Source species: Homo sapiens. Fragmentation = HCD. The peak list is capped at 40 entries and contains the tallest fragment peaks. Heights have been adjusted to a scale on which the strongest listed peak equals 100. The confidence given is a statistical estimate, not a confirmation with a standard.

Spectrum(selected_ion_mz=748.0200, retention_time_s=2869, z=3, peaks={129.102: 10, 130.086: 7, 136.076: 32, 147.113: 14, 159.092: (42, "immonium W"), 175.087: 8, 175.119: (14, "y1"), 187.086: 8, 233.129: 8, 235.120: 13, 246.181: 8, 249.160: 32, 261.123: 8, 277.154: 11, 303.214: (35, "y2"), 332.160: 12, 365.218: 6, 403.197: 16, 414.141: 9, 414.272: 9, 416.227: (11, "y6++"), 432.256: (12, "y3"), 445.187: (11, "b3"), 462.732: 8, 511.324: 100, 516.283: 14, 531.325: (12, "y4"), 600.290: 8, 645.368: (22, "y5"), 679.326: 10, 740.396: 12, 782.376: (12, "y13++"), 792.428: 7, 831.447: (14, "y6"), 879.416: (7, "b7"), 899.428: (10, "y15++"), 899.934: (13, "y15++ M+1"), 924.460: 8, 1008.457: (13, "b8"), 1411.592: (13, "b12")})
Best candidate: [-17.0265]-QFWPHSIESSNDWNVEKR, strong, 90%
Mods: cyclisation to pyroglutamate on the N-terminus
Calculated mass: 2241.0239 Da
Precursor error: +6.3 ppm
Source protein: Exostosin-2 (EXT2, Q93063)
Position in protein: 44-61
Measured neutral mass: 2241.038 Da
Residues the ladder does not order: Q1-W3, P4-H5, S6-I7, S9-D12